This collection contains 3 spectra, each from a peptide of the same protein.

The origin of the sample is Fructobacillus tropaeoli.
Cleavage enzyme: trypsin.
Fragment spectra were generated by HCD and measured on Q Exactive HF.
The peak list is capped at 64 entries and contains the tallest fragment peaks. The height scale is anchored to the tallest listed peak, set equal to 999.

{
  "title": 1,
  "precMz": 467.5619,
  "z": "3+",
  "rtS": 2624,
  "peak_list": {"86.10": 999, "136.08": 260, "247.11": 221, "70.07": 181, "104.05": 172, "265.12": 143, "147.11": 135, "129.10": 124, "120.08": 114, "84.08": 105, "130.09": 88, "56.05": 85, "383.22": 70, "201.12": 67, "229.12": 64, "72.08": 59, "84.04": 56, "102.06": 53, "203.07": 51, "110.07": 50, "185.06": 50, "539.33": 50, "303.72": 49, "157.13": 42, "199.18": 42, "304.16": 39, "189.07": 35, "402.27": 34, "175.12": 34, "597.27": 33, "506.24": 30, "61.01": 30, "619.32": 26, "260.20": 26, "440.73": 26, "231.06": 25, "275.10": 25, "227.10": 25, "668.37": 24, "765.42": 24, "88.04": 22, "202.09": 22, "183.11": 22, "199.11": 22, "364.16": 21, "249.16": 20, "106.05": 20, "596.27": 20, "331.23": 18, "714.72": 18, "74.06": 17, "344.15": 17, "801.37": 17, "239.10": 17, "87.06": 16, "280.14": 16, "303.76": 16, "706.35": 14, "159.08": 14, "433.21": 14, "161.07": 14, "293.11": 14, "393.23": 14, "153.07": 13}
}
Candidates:
1) EYLDDPEHAALK | 0.99
Labelled peaks: 86.10 (L/I immonium); 136.08 (Y immonium); 70.07 (P immonium); 265.12 (a2); 147.11 (y1); 129.10 (y1-H2O); 84.08 (K-NH3 immonium); 130.09 (y1-NH3); 383.22 (y7^2+); 201.12 (int. LD-CO); 229.12 (int. LD); 84.04 (E-H2O immonium); 102.06 (a1); 203.07 (int. DD-CO); 110.07 (H immonium); 539.33 (y5); 402.27 (y4); 506.24 (int. PEHAA); 619.32 (int. PEHAAL); 260.20 (y2); 440.73 (y8^2+); 231.06 (int. DD); 275.10 (b2-H2O); 227.10 (int. PE); 668.37 (y6); 765.42 (y7); 88.04 (D immonium); 199.11 (int. PE-CO); 364.16 (int. PEH); 331.23 (y3); 74.06 (y1^2+); 344.15 (int. LDD); 280.14 (int. HAA); 293.11 (b2); 393.23 (int. HAAL)

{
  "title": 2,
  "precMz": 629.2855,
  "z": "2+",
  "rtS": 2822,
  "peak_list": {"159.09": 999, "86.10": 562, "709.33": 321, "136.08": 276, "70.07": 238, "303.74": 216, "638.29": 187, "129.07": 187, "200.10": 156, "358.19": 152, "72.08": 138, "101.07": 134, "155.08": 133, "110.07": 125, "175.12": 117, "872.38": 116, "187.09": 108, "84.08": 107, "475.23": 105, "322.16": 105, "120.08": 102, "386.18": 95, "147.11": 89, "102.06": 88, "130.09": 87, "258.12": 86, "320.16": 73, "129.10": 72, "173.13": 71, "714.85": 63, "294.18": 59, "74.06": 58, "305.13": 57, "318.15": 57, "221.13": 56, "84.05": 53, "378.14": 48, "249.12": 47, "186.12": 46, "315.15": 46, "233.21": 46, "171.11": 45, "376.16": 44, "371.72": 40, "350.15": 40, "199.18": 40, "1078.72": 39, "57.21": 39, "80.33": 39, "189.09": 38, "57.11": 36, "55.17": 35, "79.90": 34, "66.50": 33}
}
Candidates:
1) AGAWYAYNGER | 0.99
Labelled peaks: 159.09 (W immonium); 709.33 (y6); 136.08 (Y immonium); 638.29 (y5); 129.07 (b2); 200.10 (b3); 358.19 (a4); 101.07 (a2); 175.12 (y1); 872.38 (y7); 475.23 (y4); 322.16 (int. WY-CO); 386.18 (b4); 102.06 (E immonium); 258.12 (int. AW); 84.05 (E-H2O immonium); 350.15 (int. WY)

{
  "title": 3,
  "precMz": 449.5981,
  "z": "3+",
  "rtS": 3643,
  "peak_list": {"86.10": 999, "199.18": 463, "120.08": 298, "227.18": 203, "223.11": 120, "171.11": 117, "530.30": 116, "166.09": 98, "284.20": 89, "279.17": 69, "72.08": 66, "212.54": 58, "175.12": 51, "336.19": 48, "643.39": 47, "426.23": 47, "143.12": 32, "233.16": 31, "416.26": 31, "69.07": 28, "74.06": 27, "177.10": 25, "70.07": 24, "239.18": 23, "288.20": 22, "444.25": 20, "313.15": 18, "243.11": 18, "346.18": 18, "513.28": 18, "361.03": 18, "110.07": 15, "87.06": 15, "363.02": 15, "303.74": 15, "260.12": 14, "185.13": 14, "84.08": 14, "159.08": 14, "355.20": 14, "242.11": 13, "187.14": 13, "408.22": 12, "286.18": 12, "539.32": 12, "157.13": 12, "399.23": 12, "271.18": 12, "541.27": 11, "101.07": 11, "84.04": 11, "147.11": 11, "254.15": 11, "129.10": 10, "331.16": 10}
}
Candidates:
1) TGTIAIFINQIR | 0.99
Labelled peaks: 86.10 (L/I immonium); 120.08 (F immonium); 530.30 (y4); 175.12 (y1); 643.39 (y5); 426.23 (b5-H2O); 416.26 (y3); 74.06 (a1); 288.20 (y2); 444.25 (b5); 243.11 (int. NQ); 513.28 (y4-NH3); 87.06 (N immonium); 260.12 (b3); 185.13 (int. IA); 159.08 (b2); 355.20 (b4-H2O); 242.11 (b3-H2O); 286.18 (int. TIA); 539.32 (b6-H2O); 157.13 (int. IA-CO); 399.23 (y3-NH3); 271.18 (y2-NH3); 101.07 (Q immonium); 84.04 (Q-NH3 immonium)

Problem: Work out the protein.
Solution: Protein RecA (recA, A0A3F3H6V3).

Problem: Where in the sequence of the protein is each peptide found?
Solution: TGTIAIFINQIR (194-205), AGAWYAYNGER (296-306), EYLDDPEHAALK (316-327).

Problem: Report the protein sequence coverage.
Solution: 9% (35 of 372 residues).